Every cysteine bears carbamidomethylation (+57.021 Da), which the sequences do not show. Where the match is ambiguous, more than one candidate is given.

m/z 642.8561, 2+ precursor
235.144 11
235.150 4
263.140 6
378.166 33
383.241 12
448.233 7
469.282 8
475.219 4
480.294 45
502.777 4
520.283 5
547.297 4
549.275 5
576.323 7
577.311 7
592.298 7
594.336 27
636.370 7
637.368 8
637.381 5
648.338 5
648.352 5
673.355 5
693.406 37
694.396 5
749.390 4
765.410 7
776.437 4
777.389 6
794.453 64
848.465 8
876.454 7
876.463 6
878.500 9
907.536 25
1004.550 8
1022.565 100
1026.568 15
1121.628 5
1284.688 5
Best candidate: YVDLTVNPHVK (very strong, 99%)
Theoretical neutral mass: 1283.6874 Da; Explained intensity: 75%; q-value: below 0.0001; Protein: Lysine--tRNA ligase (lysS, A0A3M7L707); Location: 165-175; Taxon: Chryseobacterium nematophagum; Neutral mass: 1283.698 Da
Fragment matches:
235.144 11 a2+
235.150 4 unassigned
263.140 6 b2+
378.166 33 b3+
383.241 12 y3+
448.233 7 VNPH internal
469.282 8 unassigned
475.219 4 unassigned
480.294 45 y4+
502.777 4 y9-H2O++
520.283 5 unassigned
547.297 4 unassigned
549.275 5 unassigned
576.323 7 unassigned
577.311 7 y5-NH3+
592.298 7 b5+
594.336 27 y5+
636.370 7 unassigned
637.368 8 unassigned
637.381 5 unassigned
648.338 5 unassigned
648.352 5 unassigned
673.355 5 b6-H2O+
693.406 37 y6+
694.396 5 unassigned
749.390 4 unassigned
765.410 7 unassigned
776.437 4 y7-H2O+
777.389 6 unassigned
794.453 64 y7+
848.465 8 unassigned
876.454 7 unassigned
876.463 6 unassigned
878.500 9 unassigned
907.536 25 y8+
1004.550 8 y9-H2O+
1022.565 100 y9+
1026.568 15 unassigned
1121.628 5 y10+
1284.688 5 unassigned

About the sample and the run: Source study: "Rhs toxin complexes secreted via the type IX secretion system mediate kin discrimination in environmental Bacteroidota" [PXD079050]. Sample from Chryseobacterium nematophagum. Sample conditions: material: culture supernatant (secreted proteins); genotype: wild type; time: overnight culture; extract: TCA precipitation. Proteolysis: trypsin. Instrument used: timsTOF HT.